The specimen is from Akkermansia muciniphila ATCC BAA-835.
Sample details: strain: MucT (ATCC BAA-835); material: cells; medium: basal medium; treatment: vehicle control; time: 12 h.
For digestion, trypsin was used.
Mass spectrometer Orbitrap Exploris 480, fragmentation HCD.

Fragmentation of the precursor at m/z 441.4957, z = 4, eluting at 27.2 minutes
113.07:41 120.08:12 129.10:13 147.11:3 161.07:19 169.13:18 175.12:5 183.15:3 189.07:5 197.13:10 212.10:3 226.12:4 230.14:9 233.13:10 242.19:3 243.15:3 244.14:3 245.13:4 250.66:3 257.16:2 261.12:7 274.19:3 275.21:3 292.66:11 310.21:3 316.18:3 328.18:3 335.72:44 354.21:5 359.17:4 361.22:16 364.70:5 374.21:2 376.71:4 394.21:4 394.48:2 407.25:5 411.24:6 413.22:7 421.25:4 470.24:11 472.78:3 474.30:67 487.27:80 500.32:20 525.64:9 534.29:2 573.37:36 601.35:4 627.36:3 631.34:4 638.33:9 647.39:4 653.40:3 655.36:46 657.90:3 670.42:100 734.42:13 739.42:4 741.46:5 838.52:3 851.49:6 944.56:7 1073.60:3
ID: GMPYLKEPLSFPQKK
Estimated probability: 0.99
Modified residues: none
Formula: C83H131N19O21S
Monoisotopic mass: 1761.9488 Da
Backbone bonds with an ion: 11 of 14
Protein: Sel1 domain protein repeat-containing protein (Amuc_2163, B2UPU2)
Protein positions: 356-370
Residues the ladder does not order: G1-M2, P8-L9, P12-Q13
Labelled peaks:
ion	m/z
F immonium	120.08
y_1-H2O	129.10
y_1	147.11
a_2	161.07
b_2	189.07
y_4++	250.66
y_2	275.21
y_13++++	394.48
y_8++	472.78
y_4	500.32
y_13+++	525.64
y_10++	601.35
y_5	647.39
y_11++	657.90
y_6	734.42
y_12++	739.42
y_8	944.56
y_9	1073.60
Likely also present: KNPFPAPVLSVR (3+), giving y_1 175.12, b_2 243.15, y_2 274.19, y_3 361.22, y_4 474.30, b_4 487.27, y_5 573.37, b_6 655.36, y_6 670.42, y_7 741.46, y_8 838.52